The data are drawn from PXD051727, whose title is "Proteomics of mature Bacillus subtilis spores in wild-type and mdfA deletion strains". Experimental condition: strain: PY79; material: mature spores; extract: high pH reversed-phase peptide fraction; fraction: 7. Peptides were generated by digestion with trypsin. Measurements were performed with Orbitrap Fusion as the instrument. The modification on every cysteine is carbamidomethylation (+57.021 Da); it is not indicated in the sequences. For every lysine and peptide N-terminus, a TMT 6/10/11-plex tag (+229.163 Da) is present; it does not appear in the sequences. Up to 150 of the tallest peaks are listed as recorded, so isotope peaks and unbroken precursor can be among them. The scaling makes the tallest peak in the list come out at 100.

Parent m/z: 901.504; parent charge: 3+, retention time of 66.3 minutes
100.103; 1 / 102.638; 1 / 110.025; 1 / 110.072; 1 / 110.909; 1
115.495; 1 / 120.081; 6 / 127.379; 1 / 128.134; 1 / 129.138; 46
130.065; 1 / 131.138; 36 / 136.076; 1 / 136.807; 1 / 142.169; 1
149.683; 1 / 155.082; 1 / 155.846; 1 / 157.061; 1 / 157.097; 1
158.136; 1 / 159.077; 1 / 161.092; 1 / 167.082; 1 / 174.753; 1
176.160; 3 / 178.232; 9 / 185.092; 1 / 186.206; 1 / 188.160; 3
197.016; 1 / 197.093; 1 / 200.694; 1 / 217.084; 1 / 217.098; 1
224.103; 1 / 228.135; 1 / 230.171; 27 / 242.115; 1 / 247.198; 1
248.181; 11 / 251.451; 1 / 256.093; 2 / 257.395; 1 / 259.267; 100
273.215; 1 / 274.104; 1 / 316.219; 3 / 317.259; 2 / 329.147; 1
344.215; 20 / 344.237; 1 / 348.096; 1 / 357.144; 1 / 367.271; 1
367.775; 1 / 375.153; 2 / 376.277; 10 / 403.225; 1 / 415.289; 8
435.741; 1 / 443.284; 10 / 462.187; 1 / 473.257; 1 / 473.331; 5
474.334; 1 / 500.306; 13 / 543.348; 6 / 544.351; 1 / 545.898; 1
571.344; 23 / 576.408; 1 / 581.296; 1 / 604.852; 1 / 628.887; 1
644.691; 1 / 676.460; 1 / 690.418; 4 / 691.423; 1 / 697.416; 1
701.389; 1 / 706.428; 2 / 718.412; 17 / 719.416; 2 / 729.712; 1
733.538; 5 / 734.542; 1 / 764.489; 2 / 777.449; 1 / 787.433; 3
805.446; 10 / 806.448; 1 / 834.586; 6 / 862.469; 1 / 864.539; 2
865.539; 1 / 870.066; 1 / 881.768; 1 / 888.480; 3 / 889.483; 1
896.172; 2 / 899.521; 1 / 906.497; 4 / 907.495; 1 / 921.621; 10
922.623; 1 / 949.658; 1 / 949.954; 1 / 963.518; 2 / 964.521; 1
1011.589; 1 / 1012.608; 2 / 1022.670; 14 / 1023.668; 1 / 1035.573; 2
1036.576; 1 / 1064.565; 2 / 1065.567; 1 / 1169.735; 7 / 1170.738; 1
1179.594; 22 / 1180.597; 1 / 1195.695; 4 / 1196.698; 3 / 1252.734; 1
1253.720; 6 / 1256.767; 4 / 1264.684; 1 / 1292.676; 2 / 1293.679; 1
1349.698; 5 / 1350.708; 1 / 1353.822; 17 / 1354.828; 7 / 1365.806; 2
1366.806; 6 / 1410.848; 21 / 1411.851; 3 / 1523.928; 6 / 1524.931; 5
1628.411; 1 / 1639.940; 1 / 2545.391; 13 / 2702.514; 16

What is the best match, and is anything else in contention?
NVGAFSTGTDLGPSFTSTKK
Estimated probability: 99%

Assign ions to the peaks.
mz,ion
120.081,F immonium
128.134,reporter ion
129.138,reporter ion
131.138,reporter ion
155.082,internal GP
157.097,internal VG
159.077,internal TG
167.082,internal PS-H2O
185.092,internal PS
217.084,internal TD
224.103,internal GPS-H2O
228.135,internal VGA
230.171,intact tag
242.115,internal GPS
256.093,internal GTD-H2O
274.104,internal GTD
316.219,a1
344.215,b1
367.271,y2²⁺
375.153,internal TGTD
376.277,y1
415.289,a2
443.284,b2
500.306,b3
543.348,a4
544.351,a4 M+1
571.344,b4
628.887,y7²⁺
690.418,a5
691.423,a5 M+1
697.416,y9-NH3²⁺
701.389,b5-NH3
718.412,b5
719.416,b5 M+1
733.538,y2
734.542,y2 M+1
777.449,a6
787.433,b6-H2O
805.446,b6
806.448,b6 M+1
834.586,y3
888.480,b7-H2O
889.483,b7-H2O M+1
906.497,b7
907.495,b7 M+1
921.621,y4
922.623,y4 M+1
963.518,b8
964.521,b8 M+1
1022.670,y5
1023.668,y5 M+1
1064.565,b9
1065.567,b9 M+1
1169.735,y6
1170.738,y6 M+1
1179.594,b10
1180.597,b10 M+1
1256.767,y7
1264.684,a11
1292.676,b11
1293.679,b11 M+1
1349.698,b12
1350.708,b12 M+1
1353.822,y8
1354.828,y8 M+1
1410.848,y9
1411.851,y9 M+1
1523.928,y10
1524.931,y10 M+1
2702.514,p

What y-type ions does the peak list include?
y1, y2, y3, y4, y5, y6, y7, y8, y9 and y10.

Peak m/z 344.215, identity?
The ion observed at m/z 344.215 is b1. It represents the first residue (N), charge 1+.

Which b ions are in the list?
b1, b2, b3, b4, b5, b6, b7, b8, b9, b10, b11 and b12.

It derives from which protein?
Sporulation protein YpeB (ypeB, P38490), residues 188 to 207.